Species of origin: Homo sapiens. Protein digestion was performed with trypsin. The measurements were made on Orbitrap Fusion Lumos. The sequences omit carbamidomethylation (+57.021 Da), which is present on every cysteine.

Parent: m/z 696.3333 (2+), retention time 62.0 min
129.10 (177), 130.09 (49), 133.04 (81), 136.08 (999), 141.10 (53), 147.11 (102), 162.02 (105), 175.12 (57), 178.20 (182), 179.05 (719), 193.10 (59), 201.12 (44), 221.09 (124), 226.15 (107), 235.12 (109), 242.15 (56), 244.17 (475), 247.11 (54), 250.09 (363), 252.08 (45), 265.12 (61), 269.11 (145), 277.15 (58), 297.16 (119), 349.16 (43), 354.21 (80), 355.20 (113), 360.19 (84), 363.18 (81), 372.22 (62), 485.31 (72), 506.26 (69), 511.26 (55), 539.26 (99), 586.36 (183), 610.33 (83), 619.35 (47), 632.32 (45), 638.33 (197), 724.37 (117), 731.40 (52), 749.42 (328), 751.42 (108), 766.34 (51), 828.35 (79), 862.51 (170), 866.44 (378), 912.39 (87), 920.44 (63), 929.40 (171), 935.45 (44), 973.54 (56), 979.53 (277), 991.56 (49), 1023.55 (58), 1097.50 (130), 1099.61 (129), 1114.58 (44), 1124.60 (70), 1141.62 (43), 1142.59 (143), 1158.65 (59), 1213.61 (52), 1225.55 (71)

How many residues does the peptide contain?
Peptide length = 13 residues.

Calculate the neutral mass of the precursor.
From (m/z − 1.00728) × 2 we get 1390.652 Da.

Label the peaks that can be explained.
{"133.04": "Imm-C(cam)", "136.08": "Imm-Y", "179.05": "y1", "250.09": "y2", "511.26": "a6", "539.26": "b6", "610.33": "a7", "638.33": "b7", "751.42": "b8", "866.44": "b9", "979.53": "b10", "1142.59": "b11", "1213.61": "b12"}

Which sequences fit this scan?
AATTGHVIDIYAC
Est. probability: 99%

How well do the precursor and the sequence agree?
Using the theoretical m/z of 696.3348, one obtains an error of -2.2 ppm.